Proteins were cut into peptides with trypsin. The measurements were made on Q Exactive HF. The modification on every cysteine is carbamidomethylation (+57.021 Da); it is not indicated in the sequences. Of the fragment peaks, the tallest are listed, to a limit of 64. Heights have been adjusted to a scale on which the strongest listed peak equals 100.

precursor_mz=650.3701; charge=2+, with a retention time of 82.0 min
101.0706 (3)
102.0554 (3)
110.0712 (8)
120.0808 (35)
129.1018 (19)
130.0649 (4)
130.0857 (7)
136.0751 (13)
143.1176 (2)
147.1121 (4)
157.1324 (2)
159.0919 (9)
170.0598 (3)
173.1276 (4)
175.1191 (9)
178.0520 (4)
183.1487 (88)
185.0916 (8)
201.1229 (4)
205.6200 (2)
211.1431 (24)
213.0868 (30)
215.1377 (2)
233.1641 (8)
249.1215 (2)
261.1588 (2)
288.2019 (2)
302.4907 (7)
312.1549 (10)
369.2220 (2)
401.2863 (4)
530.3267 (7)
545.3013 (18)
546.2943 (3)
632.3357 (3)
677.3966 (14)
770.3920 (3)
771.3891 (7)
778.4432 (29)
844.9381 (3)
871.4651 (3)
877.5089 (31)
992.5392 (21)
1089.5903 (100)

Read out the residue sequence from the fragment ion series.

The precursor is at m/z 650.3701, its charge is 2+, and its neutral mass is 1298.726 Da.

y series, C-terminal end first, starting from the mass of water plus a proton (19.018):
y1 175.1191: +156.1013 = R
y2 288.2019: +113.0828 = L/I
y3 401.2863: +113.0844 = L/I
y4 530.3267: +129.0404 = E
y5 677.3966: +147.0699 = F
y6 778.4432: +101.0466 = T
y7 877.5089: +99.0657 = V
y8 992.5392: +115.0303 = D
y9 1089.5903: +97.0511 = P
Delta mass, final y ion to intact peptide (MH+): 210.14 = a gap that may be L/I + P (this step gives no order)

Together the steps give (210.14 Da)PDVTFELLR, with each open stretch written as its mass. L = Leu or Ile.

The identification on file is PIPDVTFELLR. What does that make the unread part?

PI accounts for the 210.14 gap (calc. 210.137).
Peptide mass: 1298.723 Da (calculated).

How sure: 99%
Explained peaks:
  175.1191 y1+
  288.2019 y2+
  401.2863 y3+
  530.3267 y4+
  677.3966 y5+
  778.4432 y6+
  877.5089 y7+
  992.5392 y8+
  1089.5903 y9+
  545.3013 y9++
  211.1431 b2+
  183.1487 a2+
  173.1276 internal-VT-CO
  185.0916 internal-PD-CO
  201.1229 internal-VT
  213.0868 internal-PD
  249.1215 internal-TF
  312.1549 internal-PDV
  102.0554 imm. E
  120.0808 imm. F